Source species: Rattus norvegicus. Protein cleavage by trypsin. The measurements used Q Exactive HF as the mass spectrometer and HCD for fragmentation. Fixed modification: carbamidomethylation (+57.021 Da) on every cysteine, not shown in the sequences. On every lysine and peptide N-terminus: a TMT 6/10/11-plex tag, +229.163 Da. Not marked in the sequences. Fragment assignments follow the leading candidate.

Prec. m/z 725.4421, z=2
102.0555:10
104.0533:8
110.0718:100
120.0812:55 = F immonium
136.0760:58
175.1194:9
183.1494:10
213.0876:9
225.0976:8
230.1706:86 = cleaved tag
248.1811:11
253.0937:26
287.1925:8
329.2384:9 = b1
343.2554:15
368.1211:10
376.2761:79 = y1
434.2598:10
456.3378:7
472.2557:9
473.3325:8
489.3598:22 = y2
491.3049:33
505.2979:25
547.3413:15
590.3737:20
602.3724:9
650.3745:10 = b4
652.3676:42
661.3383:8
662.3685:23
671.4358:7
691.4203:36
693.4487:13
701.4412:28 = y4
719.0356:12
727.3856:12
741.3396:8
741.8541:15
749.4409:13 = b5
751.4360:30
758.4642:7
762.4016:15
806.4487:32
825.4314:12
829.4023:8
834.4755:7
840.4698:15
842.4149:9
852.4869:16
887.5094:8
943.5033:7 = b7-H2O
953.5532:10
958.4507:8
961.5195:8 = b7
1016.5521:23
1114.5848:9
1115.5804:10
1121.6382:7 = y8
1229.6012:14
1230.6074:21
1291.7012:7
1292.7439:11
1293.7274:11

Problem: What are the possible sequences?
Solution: VSSFVPDLK - 99%